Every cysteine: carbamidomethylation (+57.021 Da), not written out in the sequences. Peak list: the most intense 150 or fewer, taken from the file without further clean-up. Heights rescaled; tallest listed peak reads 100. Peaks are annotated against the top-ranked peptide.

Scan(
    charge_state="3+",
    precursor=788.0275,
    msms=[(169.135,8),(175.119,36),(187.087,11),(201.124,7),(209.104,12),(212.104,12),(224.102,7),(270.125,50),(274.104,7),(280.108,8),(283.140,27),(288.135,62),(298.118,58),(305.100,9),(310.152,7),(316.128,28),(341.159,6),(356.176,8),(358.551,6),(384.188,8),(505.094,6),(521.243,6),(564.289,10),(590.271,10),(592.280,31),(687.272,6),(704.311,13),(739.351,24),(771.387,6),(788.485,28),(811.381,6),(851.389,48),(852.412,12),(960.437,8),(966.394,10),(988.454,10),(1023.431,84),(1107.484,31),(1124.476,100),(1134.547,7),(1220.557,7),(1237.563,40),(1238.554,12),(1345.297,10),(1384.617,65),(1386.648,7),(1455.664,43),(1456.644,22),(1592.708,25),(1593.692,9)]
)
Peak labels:
ion	m/z
y(1)	175.12
y(4)	590.27
y(5)	704.31
y(6)	851.39
y(7)	966.39
y(8)	1023.43
y(9)	1124.48
y(10)	1237.56
y(11)	1384.62
y(12)	1455.66
y(13)	1592.71
y(17)^2+	988.45
b(2)	316.13
y(5)-NH3	687.27
y(10)-NH3	1220.56
b(2)-H2O	298.12
b(9)-H2O	960.44
b(10)-H2O	1107.48
a(2)	288.14
HA internal	209.10
PN internal	212.10
TGD internal	274.10
APN internal	283.14
ATH internal	310.15
PNAT internal	384.19
PNATH internal	521.24
PNATHA internal	592.28
Peptide call: EWAPNATHAFLTGDFNNWDR
Posterior probability: 99%
Modifications: none
Formula: C107H144N30O32
Monoisotopic mass: 2361.0563 Da
Error: +1.9 ppm
Share of listed intensity explained: 74%
Bonds covered: 13 of 19
Organism: Verticillium dahliae
Precursor neutral mass: 2361.061 Da
Order not fixed by the main ion series: E1-W2, P4-T7, N17-D19

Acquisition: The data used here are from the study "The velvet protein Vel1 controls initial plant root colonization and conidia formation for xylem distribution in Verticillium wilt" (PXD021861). The biological source of the sample is Verticillium dahliae JR2. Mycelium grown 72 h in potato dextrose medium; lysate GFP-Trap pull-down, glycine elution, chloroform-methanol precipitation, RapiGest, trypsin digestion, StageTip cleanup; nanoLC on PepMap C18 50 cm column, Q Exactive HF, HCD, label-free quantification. Sample conditions: strain: JR2; material: mycelium; medium: potato dextrose medium; time: 72 h growth; extract: GFP-Trap affinity pull-down. Protease used: trypsin. Instrument: Q Exactive HF. These are deconvoluted peaks, so an ion of higher charge, the precursor included, can appear at its 1+ m/z.